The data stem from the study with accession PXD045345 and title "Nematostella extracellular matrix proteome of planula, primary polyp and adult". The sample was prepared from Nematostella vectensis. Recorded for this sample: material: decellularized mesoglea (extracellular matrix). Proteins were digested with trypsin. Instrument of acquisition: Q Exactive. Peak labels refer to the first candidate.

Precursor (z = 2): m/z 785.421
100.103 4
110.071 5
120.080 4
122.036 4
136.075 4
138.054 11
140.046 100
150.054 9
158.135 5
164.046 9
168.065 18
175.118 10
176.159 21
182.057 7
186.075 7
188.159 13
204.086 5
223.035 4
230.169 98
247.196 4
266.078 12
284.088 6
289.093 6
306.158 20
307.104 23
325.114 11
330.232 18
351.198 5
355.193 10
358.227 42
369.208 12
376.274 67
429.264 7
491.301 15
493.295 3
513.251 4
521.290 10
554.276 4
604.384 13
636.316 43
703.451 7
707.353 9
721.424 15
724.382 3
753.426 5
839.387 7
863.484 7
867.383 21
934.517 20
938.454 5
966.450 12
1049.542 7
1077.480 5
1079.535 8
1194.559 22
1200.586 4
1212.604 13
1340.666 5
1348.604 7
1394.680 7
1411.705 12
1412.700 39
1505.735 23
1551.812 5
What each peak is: 136.075 (Imm-Y); 230.169 (tag ion); 330.232 (a1); 358.227 (b1); 376.274 (y1); 491.301 (y2); 493.295 (a2); 521.290 (b2); 604.384 (y3); 636.316 (b3); 703.451 (y4); 707.353 (b4); 839.387 (a5); 863.484 (y5); 867.383 (b5); 934.517 (y6); 938.454 (a6); 966.450 (b6); 1049.542 (y7); 1079.535 (b7); 1194.559 (b8); 1212.604 (y8)
Peptide candidates:
#1 [TMT6plex]-QYDAC[Carbamidomethyl]VLDK[TMT6plex], 99%
Theoretical neutral mass: 1568.8274 Da
Protein's organism: Nematostella vectensis
Neutral mass: 1568.827 Da
Order not shown by the fragments: none